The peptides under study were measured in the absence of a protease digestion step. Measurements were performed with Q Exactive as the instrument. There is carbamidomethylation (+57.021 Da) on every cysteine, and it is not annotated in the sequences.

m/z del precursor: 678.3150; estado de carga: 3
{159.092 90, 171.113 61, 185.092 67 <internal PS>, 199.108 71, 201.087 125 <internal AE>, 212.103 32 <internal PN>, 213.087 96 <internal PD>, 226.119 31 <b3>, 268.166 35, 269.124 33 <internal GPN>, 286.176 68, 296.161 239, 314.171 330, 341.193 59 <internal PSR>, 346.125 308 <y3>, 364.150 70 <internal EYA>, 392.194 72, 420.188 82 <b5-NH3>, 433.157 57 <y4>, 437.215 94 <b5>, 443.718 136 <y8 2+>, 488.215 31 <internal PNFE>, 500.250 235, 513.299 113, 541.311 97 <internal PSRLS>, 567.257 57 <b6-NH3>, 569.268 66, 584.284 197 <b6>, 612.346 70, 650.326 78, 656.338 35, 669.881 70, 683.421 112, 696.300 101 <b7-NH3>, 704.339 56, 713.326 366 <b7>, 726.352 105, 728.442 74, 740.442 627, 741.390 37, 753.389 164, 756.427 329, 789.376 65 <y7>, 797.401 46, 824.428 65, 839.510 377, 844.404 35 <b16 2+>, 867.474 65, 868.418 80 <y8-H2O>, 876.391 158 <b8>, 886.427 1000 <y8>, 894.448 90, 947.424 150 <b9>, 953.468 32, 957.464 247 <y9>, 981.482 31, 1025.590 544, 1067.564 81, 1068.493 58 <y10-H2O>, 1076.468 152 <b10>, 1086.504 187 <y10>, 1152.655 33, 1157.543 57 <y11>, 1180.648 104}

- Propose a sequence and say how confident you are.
  PAGPNFEYAEAPSRLSPDD
Certainty: 0.99

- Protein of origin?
  Lipoprotein lipase (Lpl, P11152, Mus musculus), residues 184 to 202.

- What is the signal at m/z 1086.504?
  Assignment for m/z 1086.504: y10, i.e. the last 10 residues (EAPSRLSPDD), charge 1+.

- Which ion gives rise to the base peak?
  m/z 886.427 is y8: the last 8 residues (PSRLSPDD), charge 1+.

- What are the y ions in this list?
  y3, y4, y7, y8, y9, y10 and y11.